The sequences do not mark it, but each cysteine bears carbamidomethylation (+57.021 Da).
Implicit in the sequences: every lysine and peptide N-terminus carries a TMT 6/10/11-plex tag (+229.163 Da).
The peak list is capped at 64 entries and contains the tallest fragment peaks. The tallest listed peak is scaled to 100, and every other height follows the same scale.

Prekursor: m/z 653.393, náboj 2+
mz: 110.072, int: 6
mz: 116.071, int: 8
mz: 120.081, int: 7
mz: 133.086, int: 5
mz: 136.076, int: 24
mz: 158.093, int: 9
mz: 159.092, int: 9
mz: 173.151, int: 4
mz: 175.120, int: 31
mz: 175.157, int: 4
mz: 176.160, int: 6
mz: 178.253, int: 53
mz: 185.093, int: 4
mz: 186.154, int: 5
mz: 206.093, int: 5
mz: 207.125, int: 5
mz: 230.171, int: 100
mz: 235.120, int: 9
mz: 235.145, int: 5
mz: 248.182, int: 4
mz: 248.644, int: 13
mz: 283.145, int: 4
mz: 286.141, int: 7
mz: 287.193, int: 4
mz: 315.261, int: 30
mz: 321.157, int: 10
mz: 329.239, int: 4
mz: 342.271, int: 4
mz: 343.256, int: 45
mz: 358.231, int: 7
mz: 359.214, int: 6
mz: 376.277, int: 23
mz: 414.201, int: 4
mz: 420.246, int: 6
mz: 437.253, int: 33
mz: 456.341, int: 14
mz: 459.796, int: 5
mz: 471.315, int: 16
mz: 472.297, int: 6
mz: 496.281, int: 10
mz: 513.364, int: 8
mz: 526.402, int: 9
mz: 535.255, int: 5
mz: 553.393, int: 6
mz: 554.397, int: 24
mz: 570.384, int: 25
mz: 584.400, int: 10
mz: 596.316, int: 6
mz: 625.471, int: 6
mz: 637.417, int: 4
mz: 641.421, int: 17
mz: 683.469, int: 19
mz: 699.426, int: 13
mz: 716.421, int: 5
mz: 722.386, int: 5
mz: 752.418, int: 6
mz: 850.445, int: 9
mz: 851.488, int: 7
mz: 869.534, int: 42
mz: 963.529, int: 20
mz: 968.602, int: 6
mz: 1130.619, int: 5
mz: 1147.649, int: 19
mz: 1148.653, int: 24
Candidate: ILGAGLDVYR
Certainty: 0.99
Chemical formula: C57[13C]4H101N14[15N]O16 | Calculated monoisotopic mass: 1304.7655 Da | Explained intensity: 50% | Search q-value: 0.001
Fragment assignments: y1+ 175.120, y3+ 437.253, y6+ 722.386, y8+ 850.445, y9+ 963.529, b1+ 343.256, b2+ 456.341, b3+ 513.364, b4+ 584.400, b5+ 641.421, b7+ 869.534, b8+ 968.602, y1-NH3+ 158.093, y2-NH3+ 321.157, y4-NH3+ 535.255, a1+ 315.261, internal GLD 286.141, imm Y 136.076, intact tag 230.171

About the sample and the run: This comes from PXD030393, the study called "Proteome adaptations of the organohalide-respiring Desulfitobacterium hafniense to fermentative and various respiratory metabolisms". Organism(s): Desulfitobacterium hafniense DCB-2. Digested with trypsin. Spectra were recorded on Orbitrap Fusion Lumos using HCD fragmentation.